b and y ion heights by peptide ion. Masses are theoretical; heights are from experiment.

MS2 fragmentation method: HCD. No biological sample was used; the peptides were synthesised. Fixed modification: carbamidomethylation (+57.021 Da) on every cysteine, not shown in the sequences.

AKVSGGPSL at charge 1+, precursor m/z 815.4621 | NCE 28
m/z 200.139 intensidad 15 [b2]
m/z 299.208 intensidad 12 [b3]
m/z 316.187 intensidad 59 [y3]
m/z 373.208 intensidad 24 [y4]
m/z 386.240 intensidad 35 [b4]
m/z 430.230 intensidad 17 [y5]
m/z 443.261 intensidad 29 [b5]
m/z 500.283 intensidad 100 [b6]
m/z 517.262 intensidad 95 [y6]
m/z 597.336 intensidad 12 [b7]
m/z 616.330 intensidad 57 [y7]
m/z 684.367 intensidad 38 [b8]
m/z 744.425 intensidad 11 [y8]

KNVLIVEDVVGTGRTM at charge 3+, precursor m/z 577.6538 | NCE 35
m/z 150.058 intensidad 100 [y1]
m/z 243.145 intensidad 2 [b2]
m/z 251.106 intensidad 2 [y2]
m/z 283.142 intensidad 2 [y5²⁺]
m/z 311.652 intensidad 1 [y6²⁺]
m/z 334.229 intensidad 2 [b6²⁺]
m/z 342.214 intensidad 6 [b3]
m/z 361.187 intensidad 2 [y7²⁺]
m/z 398.750 intensidad 2 [b7²⁺]
m/z 407.207 intensidad 2 [y3]
m/z 455.298 intensidad 9 [b4]
m/z 456.263 intensidad 1 [b8²⁺]
m/z 464.229 intensidad 15 [y4]
m/z 565.276 intensidad 14 [y5]
m/z 568.382 intensidad 25 [b5]
m/z 622.298 intensidad 83 [y6]
m/z 667.450 intensidad 14 [b6]
m/z 721.366 intensidad 30 [y7]
m/z 740.928 intensidad 1 [b14²⁺]
m/z 796.493 intensidad 3 [b7]
m/z 820.435 intensidad 2 [y8]
m/z 911.520 intensidad 29 [b8]
m/z 935.461 intensidad 2 [y9]
m/z 1010.588 intensidad 11 [b9]

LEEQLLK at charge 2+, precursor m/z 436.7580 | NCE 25
m/z 147.113 intensidad 26 [y1]
m/z 243.134 intensidad 46 [b2]
m/z 260.197 intensidad 13 [y2]
m/z 373.281 intensidad 4 [y3]
m/z 500.235 intensidad 6 [b4]
m/z 501.340 intensidad 7 [y4]
m/z 613.319 intensidad 7 [b5]
m/z 630.382 intensidad 100 [y5]
m/z 759.425 intensidad 78 [y6]

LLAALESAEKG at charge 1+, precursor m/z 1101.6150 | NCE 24
m/z 204.134 intensidad 3 [y2]
m/z 298.213 intensidad 5 [b3]
m/z 333.177 intensidad 3 [y3]
m/z 369.250 intensidad 18 [b4]
m/z 404.214 intensidad 6 [y4]
m/z 482.334 intensidad 18 [b5]
m/z 491.246 intensidad 53 [y5]
m/z 611.376 intensidad 30 [b6]
m/z 620.289 intensidad 27 [y6]
m/z 698.408 intensidad 31 [b7]
m/z 733.373 intensidad 19 [y7]
m/z 769.445 intensidad 45 [b8]
m/z 804.410 intensidad 16 [y8]
m/z 875.447 intensidad 19 [y9]
m/z 898.488 intensidad 100 [b9]
m/z 1026.583 intensidad 59 [b10]